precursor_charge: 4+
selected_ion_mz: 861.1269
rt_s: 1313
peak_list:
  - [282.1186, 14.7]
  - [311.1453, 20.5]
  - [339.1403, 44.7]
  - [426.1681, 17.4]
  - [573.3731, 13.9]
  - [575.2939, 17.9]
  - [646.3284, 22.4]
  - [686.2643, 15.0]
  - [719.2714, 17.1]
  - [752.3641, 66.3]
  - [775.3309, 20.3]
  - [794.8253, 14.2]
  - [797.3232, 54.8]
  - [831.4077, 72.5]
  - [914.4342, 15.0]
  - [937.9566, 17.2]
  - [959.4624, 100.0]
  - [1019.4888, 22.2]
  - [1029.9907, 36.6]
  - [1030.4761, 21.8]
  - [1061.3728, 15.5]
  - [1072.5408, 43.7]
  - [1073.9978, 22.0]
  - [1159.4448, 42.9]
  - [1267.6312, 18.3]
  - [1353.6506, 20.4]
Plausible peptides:
1. GSGHSESSDSEVHSWGSHTHSGHIQGQAGSQQR (0.90)
Calculated monoisotopic mass: 3440.4863 Da | Precursor mass error: -2.3 ppm | Source protein: Filaggrin-2 (FLG2, Q5D862) | Position in protein: 2252-2284
Fragment assignments: 282.1186 SGH internal, 311.1453 a4, 339.1403 b4, 426.1681 b5, 575.2939 y5, 646.3284 y6, 831.4077 y8, 959.4624 y9, 1029.9907 y19(2+), 1072.5408 y10, 1159.4448 b12, 1353.6506 y13

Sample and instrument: The sample was obtained from Homo sapiens. Sample conditions: material: skin, inner arm (sun-protected). Digestion was done with trypsin. The measurements were made on LTQ Orbitrap Velos.